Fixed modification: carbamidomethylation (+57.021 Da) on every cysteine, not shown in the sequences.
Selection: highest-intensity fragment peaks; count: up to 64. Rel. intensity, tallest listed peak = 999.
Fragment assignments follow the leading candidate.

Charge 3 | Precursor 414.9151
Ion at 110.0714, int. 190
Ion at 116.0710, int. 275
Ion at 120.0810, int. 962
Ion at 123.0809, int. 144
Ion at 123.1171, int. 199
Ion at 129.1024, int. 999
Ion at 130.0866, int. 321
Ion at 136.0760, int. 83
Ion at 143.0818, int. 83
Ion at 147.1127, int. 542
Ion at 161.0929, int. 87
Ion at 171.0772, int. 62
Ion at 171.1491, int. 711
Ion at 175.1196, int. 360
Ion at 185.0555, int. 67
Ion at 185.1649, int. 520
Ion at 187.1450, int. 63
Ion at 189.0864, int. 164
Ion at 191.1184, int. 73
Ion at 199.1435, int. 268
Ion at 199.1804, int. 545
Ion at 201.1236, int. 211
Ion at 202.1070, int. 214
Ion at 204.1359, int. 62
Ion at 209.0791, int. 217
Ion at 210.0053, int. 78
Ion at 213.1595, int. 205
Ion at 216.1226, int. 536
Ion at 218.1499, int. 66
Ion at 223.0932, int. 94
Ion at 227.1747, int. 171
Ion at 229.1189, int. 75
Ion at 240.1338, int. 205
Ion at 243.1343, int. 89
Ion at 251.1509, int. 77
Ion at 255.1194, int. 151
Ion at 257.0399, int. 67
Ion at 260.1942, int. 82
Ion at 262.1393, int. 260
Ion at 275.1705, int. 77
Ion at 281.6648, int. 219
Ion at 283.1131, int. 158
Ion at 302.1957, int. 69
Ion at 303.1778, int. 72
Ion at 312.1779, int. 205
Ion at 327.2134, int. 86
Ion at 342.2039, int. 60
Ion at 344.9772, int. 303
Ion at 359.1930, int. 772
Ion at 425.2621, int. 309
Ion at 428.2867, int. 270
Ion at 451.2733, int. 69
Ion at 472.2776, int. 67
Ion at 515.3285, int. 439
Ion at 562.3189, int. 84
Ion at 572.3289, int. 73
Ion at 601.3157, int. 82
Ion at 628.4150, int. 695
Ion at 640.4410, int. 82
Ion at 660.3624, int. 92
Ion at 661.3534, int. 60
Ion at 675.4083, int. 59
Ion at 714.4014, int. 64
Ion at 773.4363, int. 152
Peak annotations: 147.1127 (y1 +K) | 218.1499 (y2 +A) | 660.3624 (y6) | 773.4363 (y7 +L) | 451.2733 (y8++ +K) | 213.1595 (b2 +IV) | 342.2039 (b3 +E) | 129.1024 (y1-H2O) | 130.0866 (y1-NH3) | 201.1236 (y2-NH3) | 185.1649 (a2)
Top candidate: IVEKLEELAAK
Estimated confidence: 99%
Formula: C56H99N13O18; Calculated mass: 1241.7231 Da; Precursor error: +0.3 ppm; Intensity explained: 23%; Bonds covered: 6 of 10; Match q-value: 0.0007; Protein: NADP-dependent oxidoreductase domain-containing protein (PTTT1_LOCUS47047, A0A8J9X6H8); Position in protein: 146-156; Species: Phaeodactylum tricornutum; Neutral mass: 1241.723 Da; Stretches of unproven order: I1-V2, E6-A9
Likely co-fragmented peptide: LLELPDK, charge 2, m/z 414.25; its peaks: 227.1747 (b2) | 262.1393 (y2) | 359.1930 (y3) | 472.2776 (y4) | 601.3157 (y5) | 714.4014 (y6)

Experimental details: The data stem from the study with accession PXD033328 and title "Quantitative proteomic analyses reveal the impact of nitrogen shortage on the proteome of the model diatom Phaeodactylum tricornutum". The sample was obtained from Phaeodactylum tricornutum. Conditions of this sample: strain: Pt1 CCMP2561; material: cells; time: 7 days. enzyme=trypsin. MS2 spectra: HCD, acquired on Q Exactive HF.